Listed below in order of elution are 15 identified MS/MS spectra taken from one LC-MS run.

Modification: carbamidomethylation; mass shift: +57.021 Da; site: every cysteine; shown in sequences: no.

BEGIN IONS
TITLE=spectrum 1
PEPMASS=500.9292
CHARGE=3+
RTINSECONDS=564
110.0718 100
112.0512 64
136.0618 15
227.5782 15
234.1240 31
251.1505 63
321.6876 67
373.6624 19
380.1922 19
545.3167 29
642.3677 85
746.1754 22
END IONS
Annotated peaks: 110.0718 -> imm(H), 251.1505 -> b2, 321.6876 -> y6²⁺, 380.1922 -> b3, 545.3167 -> y5, 642.3677 -> y6
Proposed sequence: LHELHDNPGANRK, 0.90
Modifications: none; Explained intensity: 69%; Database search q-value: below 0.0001; Source protein: Large ribosomal subunit protein uL15 (rplO, A1B047); Protein's organism: Paracoccus denitrificans

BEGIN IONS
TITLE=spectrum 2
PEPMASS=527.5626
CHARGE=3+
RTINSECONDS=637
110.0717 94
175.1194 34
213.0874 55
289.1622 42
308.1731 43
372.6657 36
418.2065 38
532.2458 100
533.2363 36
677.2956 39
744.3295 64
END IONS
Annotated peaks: 110.0717 -> imm(H), 175.1194 -> y1, 213.0874 -> int PD, 289.1622 -> y3, 308.1731 -> b3, 372.6657 -> y7²⁺, 418.2065 -> y4, 532.2458 -> y5, 744.3295 -> y7
Proposed sequence: GIHADDNNPDNEGGR, 0.90
Modifications: none; Explained intensity: 87%; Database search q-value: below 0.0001; Source protein: 3-isopropylmalate dehydrogenase (leuB, A1AZ60); Protein's organism: Paracoccus denitrificans

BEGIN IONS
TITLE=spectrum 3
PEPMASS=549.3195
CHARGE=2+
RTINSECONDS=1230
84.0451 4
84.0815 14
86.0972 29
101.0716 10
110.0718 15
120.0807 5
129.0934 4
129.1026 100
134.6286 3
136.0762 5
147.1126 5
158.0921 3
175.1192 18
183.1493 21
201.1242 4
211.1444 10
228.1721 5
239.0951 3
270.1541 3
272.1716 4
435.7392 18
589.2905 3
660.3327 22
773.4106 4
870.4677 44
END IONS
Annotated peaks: 84.0451 -> imm(E-H2O), 84.0815 -> imm(K-NH3), 86.0972 -> imm(L/I), 158.0921 -> y1-NH3, 175.1192 -> y1, 211.1444 -> b2-NH3, 228.1721 -> b2, 435.7392 -> y8²⁺, 589.2905 -> y5, 660.3327 -> y6, 773.4106 -> y7, 870.4677 -> y8
Proposed sequence: VKPIAAEVDR, 0.99
Modifications: none; Explained intensity: 49%; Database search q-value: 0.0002; Source protein: Isovaleryl-CoA dehydrogenase, mitochondrial (Pden_3633, A1B856); Protein's organism: Paracoccus denitrificans

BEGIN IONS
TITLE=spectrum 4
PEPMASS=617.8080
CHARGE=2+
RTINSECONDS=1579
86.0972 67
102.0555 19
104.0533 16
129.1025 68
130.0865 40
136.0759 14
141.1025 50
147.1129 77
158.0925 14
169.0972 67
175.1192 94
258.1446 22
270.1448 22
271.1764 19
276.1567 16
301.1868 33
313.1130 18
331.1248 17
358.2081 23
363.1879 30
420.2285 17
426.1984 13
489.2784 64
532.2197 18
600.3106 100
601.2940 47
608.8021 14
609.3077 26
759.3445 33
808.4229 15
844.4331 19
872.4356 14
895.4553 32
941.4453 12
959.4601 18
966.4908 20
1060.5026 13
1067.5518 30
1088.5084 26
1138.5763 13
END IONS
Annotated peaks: 86.0972 -> imm(L/I), 102.0555 -> imm(E), 104.0533 -> imm(M), 129.1025 -> y1-H2O, 130.0865 -> y1-NH3, 147.1129 -> y1, 258.1446 -> y2-H2O, 276.1567 -> y2, 363.1879 -> y3, 532.2197 -> b4, 608.8021 -> prec-H2O²⁺, 759.3445 -> b6, 844.4331 -> a7, 872.4356 -> b7, 941.4453 -> b8-H2O, 959.4601 -> b8, 1088.5084 -> b9
Proposed sequence: MREDLNLSEK, 0.99
Modifications: none; Explained intensity: 40%; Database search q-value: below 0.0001; Source protein: Uncharacterized protein (Pden_1882, A1B383); Protein's organism: Paracoccus denitrificans

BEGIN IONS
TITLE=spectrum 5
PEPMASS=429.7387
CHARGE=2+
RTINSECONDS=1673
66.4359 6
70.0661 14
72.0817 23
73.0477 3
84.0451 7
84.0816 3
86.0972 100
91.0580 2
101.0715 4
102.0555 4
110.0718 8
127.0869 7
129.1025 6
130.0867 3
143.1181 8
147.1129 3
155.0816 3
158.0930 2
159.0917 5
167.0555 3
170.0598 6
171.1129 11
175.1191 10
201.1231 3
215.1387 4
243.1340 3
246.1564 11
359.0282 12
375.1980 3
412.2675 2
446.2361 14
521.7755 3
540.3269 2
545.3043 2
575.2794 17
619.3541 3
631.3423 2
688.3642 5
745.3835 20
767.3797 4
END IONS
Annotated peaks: 84.0451 -> imm(E-H2O), 86.0972 -> imm(L/I), 102.0555 -> imm(E), 143.1181 -> a2, 158.0930 -> y1-NH3, 171.1129 -> b2, 175.1191 -> y1, 215.1387 -> int LE-CO, 243.1340 -> int LE, 246.1564 -> y2, 375.1980 -> y3, 446.2361 -> y4, 575.2794 -> y5, 688.3642 -> y6, 745.3835 -> y7
Proposed sequence: LGLEAEAR, 0.98
Modifications: none; Explained intensity: 62%; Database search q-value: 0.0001; Source protein: Glutathione synthetase (gshB, A1B932); Protein's organism: Paracoccus denitrificans

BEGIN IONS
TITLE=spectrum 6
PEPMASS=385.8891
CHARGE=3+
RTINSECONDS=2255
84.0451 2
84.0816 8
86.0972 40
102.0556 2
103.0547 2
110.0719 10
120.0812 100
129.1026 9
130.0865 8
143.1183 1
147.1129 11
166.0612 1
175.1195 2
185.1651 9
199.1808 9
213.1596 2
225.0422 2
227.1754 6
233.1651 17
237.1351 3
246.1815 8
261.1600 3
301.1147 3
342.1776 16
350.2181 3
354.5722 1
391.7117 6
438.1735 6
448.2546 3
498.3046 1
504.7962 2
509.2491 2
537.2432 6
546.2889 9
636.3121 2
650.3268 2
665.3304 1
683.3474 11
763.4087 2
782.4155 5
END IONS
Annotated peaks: 84.0451 -> imm(E-H2O), 84.0816 -> imm(K-NH3), 86.0972 -> imm(L/I), 102.0556 -> imm(E), 110.0719 -> imm(H), 120.0812 -> imm(F), 129.1026 -> y1-H2O, 130.0865 -> y1-NH3, 147.1129 -> y1, 185.1651 -> int IV-CO, 199.1808 -> int LI-CO, 213.1596 -> int IV, 227.1754 -> int LI, 233.1651 -> a2, 237.1351 -> int VH, 246.1815 -> y2, 261.1600 -> b2, 301.1147 -> int GNE, 342.1776 -> y6²⁺, 350.2181 -> int IVH, 391.7117 -> y7²⁺, 438.1735 -> int HGNE, 448.2546 -> y8²⁺, 504.7962 -> y9²⁺, 546.2889 -> y5, 683.3474 -> y6, 782.4155 -> y7
Proposed sequence: FLIVHGNEVK, 0.99
Modifications: none; Explained intensity: 92%; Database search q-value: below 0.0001; Source protein: Phosphoribosylformylglycinamidine synthase subunit PurL (purL, A1B943); Protein's organism: Paracoccus denitrificans

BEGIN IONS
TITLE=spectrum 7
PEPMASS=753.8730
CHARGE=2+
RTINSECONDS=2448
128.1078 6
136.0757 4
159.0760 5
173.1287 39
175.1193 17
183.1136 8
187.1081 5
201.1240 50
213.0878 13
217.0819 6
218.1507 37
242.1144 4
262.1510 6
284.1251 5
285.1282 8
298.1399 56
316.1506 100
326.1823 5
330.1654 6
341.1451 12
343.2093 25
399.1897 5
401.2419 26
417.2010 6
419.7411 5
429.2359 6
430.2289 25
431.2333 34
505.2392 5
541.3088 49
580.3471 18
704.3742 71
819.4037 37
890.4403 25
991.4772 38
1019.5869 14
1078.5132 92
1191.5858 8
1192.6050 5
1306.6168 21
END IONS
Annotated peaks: 136.0757 -> imm(Y), 173.1287 -> a2, 175.1193 -> y1, 183.1136 -> b2-H2O, 201.1240 -> b2, 217.0819 -> int TD, 298.1399 -> b3-H2O, 316.1506 -> b3, 326.1823 -> y3-NH3, 330.1654 -> int TDI, 343.2093 -> y3, 401.2419 -> a4, 417.2010 -> int TDIS, 429.2359 -> b4, 541.3088 -> y5, 704.3742 -> y6, 819.4037 -> y7, 890.4403 -> y8, 991.4772 -> y9, 1078.5132 -> y10, 1191.5858 -> y11, 1306.6168 -> y12
Proposed sequence: VTDISTADYPTPAR, 0.99
Modifications: none; Explained intensity: 77%; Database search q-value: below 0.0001; Source protein: dTDP-4-dehydrorhamnose reductase (Pden_2120, A1B3W8); Protein's organism: Paracoccus denitrificans

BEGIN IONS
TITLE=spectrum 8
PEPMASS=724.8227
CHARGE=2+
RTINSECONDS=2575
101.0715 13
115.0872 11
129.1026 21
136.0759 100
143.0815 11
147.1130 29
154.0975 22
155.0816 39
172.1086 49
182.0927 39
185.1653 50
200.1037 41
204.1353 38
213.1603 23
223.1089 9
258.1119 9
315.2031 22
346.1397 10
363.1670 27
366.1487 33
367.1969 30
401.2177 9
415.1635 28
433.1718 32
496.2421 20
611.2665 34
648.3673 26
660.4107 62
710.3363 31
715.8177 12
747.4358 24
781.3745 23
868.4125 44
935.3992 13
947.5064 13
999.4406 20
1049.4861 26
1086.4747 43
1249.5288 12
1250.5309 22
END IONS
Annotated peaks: 101.0715 -> a1, 129.1026 -> y1-H2O, 136.0759 -> imm(Y), 147.1130 -> y1, 172.1086 -> a2, 182.0927 -> b2-H2O, 200.1037 -> b2, 204.1353 -> y2, 346.1397 -> b3-NH3, 363.1670 -> b3, 367.1969 -> y3, 433.1718 -> b4-NH3, 496.2421 -> y4, 611.2665 -> y5, 710.3363 -> y6, 715.8177 -> prec-H2O²⁺, 781.3745 -> y7, 868.4125 -> y8, 935.3992 -> b9-H2O, 999.4406 -> y9, 1086.4747 -> y10, 1249.5288 -> y11
Proposed sequence: QAYSMSAVDEYGK, 0.99
Modifications: none; Explained intensity: 61%; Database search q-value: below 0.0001; Source protein: L-glutamine synthetase (Pden_1397, A1B1V4); Protein's organism: Paracoccus denitrificans

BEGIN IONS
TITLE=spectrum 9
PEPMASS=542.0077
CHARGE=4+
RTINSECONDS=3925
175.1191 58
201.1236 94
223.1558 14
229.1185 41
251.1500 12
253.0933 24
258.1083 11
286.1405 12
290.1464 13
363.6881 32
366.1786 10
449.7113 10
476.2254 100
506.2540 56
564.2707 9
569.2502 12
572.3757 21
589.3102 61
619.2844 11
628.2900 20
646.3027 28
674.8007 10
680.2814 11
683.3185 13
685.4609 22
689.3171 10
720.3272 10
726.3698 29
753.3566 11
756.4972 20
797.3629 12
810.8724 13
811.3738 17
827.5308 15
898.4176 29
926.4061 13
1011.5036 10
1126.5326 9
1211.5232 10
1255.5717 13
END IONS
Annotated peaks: 175.1191 -> y1, 201.1236 -> a2, 223.1558 -> int HI-CO, 229.1185 -> b2, 251.1500 -> int HI, 253.0933 -> int DH, 286.1405 -> b3, 290.1464 -> y2, 363.6881 -> y5²⁺, 366.1786 -> int DHI, 449.7113 -> y7²⁺, 476.2254 -> y3, 506.2540 -> y8²⁺, 569.2502 -> b10-NH3²⁺, 589.3102 -> y4, 619.2844 -> y10-H2O²⁺, 628.2900 -> y10²⁺, 646.3027 -> y16³⁺, 689.3171 -> y17³⁺, 720.3272 -> b13²⁺, 726.3698 -> y5, 753.3566 -> y12²⁺, 797.3629 -> b7, 810.8724 -> y13²⁺, 811.3738 -> y13²⁺ isotope, 898.4176 -> y7, 1011.5036 -> y8, 1126.5326 -> y9, 1255.5717 -> y10
Proposed sequence: VEGMKDHIEDLGDHIWDR, 0.99
Modifications: none; Explained intensity: 83%; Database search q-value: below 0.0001; Source protein: YjbH domain-containing protein (Pden_4134, A1B9K4); Protein's organism: Paracoccus denitrificans
Another precursor seems to contribute: GAEAALAAAIVK, charge 2, m/z 542.82; its peaks: 258.1083 -> b3, 572.3757 -> y6, 685.4609 -> y7, 756.4972 -> y8, 827.5308 -> y9

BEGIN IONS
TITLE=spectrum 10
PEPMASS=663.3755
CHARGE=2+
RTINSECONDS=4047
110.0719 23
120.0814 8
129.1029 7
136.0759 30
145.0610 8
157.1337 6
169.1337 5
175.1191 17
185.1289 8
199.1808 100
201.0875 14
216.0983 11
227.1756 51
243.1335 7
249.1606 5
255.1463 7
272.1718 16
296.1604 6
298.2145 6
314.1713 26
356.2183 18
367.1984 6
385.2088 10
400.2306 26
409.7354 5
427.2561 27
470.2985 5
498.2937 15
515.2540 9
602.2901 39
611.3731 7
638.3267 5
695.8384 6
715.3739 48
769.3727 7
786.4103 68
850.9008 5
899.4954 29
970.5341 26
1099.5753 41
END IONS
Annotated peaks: 157.1337 -> int AL-CO, 175.1191 -> y1, 185.1289 -> int AL, 199.1808 -> a2, 201.0875 -> int EA, 227.1756 -> b2, 243.1335 -> int IE, 255.1463 -> y2-NH3, 272.1718 -> y2, 296.1604 -> int IEA-H2O, 298.2145 -> int LAL, 314.1713 -> int IEA, 356.2183 -> b3, 385.2088 -> int EALA, 400.2306 -> y3, 427.2561 -> b4, 515.2540 -> y4, 602.2901 -> y5, 611.3731 -> b6, 715.3739 -> y6, 786.4103 -> y7, 899.4954 -> y8, 970.5341 -> y9, 1099.5753 -> y10
Proposed sequence: LIEALALSDQPR, 0.99
Modifications: none; Explained intensity: 80%; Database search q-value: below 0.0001; Source protein: Transcriptional regulator, IclR family (Pden_4604, A1BAX3); Protein's organism: Paracoccus denitrificans

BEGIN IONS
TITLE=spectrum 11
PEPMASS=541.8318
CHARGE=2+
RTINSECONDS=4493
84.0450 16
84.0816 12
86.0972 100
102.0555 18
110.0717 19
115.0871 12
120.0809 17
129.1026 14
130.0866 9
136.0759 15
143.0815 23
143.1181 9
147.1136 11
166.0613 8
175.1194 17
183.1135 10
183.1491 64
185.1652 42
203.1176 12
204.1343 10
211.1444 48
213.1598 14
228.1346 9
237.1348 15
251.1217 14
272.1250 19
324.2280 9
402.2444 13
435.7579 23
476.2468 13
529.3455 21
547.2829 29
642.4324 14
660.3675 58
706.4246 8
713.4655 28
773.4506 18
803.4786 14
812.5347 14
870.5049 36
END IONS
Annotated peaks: 84.0450 -> imm(E-H2O), 86.0972 -> imm(L/I), 102.0555 -> imm(E), 175.1194 -> y1, 183.1491 -> int PL-CO, 185.1652 -> a2, 211.1444 -> int PL, 213.1598 -> b2, 324.2280 -> int PLL, 435.7579 -> y8²⁺, 476.2468 -> y4, 547.2829 -> y5, 660.3675 -> y6, 773.4506 -> y7, 870.5049 -> y8
Proposed sequence: LVPLLAEATR, 0.99
Modifications: none; Explained intensity: 59%; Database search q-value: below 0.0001; Source protein: L-carnitine dehydratase/bile acid-inducible protein F (Pden_4411, A1BAD1); Protein's organism: Paracoccus denitrificans
Another precursor seems to contribute: AAEVALGLALR, charge 2, m/z 542.33; its peaks: 143.0815 -> b2, 272.1250 -> b3, 529.3455 -> y5, 642.4324 -> y6, 713.4655 -> y7, 812.5347 -> y8

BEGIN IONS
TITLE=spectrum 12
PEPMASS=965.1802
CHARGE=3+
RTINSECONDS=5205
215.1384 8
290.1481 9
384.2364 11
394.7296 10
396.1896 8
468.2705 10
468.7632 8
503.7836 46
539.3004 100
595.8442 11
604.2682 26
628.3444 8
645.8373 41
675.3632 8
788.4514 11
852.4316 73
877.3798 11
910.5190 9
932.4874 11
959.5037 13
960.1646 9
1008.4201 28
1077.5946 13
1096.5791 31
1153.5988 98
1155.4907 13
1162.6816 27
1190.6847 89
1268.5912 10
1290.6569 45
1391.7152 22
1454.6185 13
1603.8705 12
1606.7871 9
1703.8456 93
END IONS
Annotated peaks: 290.1481 -> int FAA, 384.2364 -> b3, 394.7296 -> b7²⁺, 468.2705 -> b8²⁺, 503.7836 -> b9²⁺, 539.3004 -> b10²⁺, 595.8442 -> b11²⁺, 645.8373 -> y11²⁺, 675.3632 -> b6, 788.4514 -> b7, 852.4316 -> y16²⁺, 910.5190 -> y7, 959.5037 -> prec-NH3³⁺, 1077.5946 -> b10, 1096.5791 -> y9, 1153.5988 -> y10, 1162.6816 -> a11, 1190.6847 -> b11, 1290.6569 -> y11, 1391.7152 -> y12, 1603.8705 -> b16, 1606.7871 -> y15, 1703.8456 -> y16
Proposed sequence: QVRPGHLFAALPGSATHGGEFIQYALR, 0.99
Modifications: none; Explained intensity: 84%; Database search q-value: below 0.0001; Source protein: UDP-N-acetylmuramoyl-L-alanyl-D-glutamate--2,6-diaminopimelate ligase (murE, A1AZK4); Protein's organism: Paracoccus denitrificans

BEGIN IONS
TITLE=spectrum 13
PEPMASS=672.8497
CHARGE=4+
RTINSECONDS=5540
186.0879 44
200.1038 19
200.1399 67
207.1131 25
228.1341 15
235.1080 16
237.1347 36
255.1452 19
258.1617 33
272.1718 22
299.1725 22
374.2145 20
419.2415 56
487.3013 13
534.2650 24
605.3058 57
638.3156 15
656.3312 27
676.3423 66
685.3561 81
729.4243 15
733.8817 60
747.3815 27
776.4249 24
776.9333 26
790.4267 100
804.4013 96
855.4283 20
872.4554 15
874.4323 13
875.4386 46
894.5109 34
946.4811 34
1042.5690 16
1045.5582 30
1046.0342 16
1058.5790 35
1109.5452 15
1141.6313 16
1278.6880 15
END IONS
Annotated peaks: 200.1038 -> int AQ, 207.1131 -> int YA-CO, 235.1080 -> int YA, 237.1347 -> b2, 255.1452 -> y2-NH3, 272.1718 -> y2, 299.1725 -> int QLG, 419.2415 -> y3, 534.2650 -> y4, 605.3058 -> y5, 676.3423 -> y6, 685.3561 -> b13²⁺, 733.8817 -> b14²⁺, 747.3815 -> y7, 790.4267 -> b15²⁺, 804.4013 -> y8, 874.4323 -> b8, 875.4386 -> y9, 946.4811 -> y10, 1109.5452 -> y11
Proposed sequence: VHMAQLGHPILGDPLYAAGAAADFPR, 0.99
Modifications: none; Explained intensity: 63%; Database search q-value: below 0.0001; Source protein: Dual-specificity RNA pseudouridine synthase RluA (Pden_2804, A1B5U4); Protein's organism: Paracoccus denitrificans

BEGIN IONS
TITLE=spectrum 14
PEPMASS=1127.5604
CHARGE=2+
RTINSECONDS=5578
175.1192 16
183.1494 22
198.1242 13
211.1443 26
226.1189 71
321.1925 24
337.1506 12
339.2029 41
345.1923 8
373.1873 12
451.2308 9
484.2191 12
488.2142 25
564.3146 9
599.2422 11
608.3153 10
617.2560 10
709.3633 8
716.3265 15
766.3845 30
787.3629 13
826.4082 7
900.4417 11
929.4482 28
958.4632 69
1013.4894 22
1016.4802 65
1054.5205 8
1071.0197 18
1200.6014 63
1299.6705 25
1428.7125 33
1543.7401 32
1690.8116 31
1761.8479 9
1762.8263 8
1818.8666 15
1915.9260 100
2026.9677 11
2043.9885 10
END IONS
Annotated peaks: 175.1192 -> y1, 183.1494 -> a2, 198.1242 -> int PQ-CO, 211.1443 -> b2, 226.1189 -> int PQ, 321.1925 -> b3-H2O, 339.2029 -> b3, 373.1873 -> int PGAF, 451.2308 -> int PQPGA, 488.2142 -> int PGAFD, 564.3146 -> b6, 608.3153 -> y5, 617.2560 -> int PGAFDE, 709.3633 -> y6, 766.3845 -> y7, 826.4082 -> b8, 929.4482 -> y8, 958.4632 -> y18²⁺, 1013.4894 -> y19-H2O²⁺, 1016.4802 -> y9, 1054.5205 -> b10, 1071.0197 -> y20²⁺, 1200.6014 -> y11, 1299.6705 -> y12, 1428.7125 -> y13, 1543.7401 -> y14, 1690.8116 -> y15, 1761.8479 -> y16, 1818.8666 -> y17, 1915.9260 -> y18, 2026.9677 -> y19-NH3, 2043.9885 -> y19
Proposed sequence: IPQPGAFDEVALSYGTGNYVR, 0.99
Modifications: none; Explained intensity: 91%; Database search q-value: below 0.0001; Source protein: TonB-dependent siderophore receptor (Pden_4373, A1BA93); Protein's organism: Paracoccus denitrificans

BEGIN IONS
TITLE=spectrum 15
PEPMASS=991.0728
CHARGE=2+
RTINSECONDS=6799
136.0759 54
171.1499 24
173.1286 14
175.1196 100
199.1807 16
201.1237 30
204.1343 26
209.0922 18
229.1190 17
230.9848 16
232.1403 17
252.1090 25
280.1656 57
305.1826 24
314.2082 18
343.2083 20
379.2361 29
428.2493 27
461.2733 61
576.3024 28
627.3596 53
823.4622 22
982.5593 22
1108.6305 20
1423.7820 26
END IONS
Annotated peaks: 173.1286 -> a2, 175.1196 -> y1, 201.1237 -> b2, 314.2082 -> b3, 428.2493 -> b4, 627.3596 -> y5, 823.4622 -> y7-NH3, 982.5593 -> prec-NH3²⁺, 1108.6305 -> y10-NH3, 1423.7820 -> y13-NH3
Proposed sequence: SILNIAMLTALGRPNQLR, 0.90
Modifications: none; Explained intensity: 43%; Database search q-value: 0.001; Source protein: 4-carboxymuconolactone decarboxylase (Pden_3215, A1B702); Protein's organism: Paracoccus denitrificans

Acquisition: The sample comes from Paracoccus denitrificans PD1222. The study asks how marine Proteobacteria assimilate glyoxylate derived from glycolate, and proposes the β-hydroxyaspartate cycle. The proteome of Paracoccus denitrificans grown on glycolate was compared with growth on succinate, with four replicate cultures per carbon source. Sample conditions: strain: PD1222; material: cells; time: mid-exponential phase; extract: SDS lysate, tryptic peptides (SP3). The peptides come from proteins digested with trypsin. The instrument used was Q Exactive.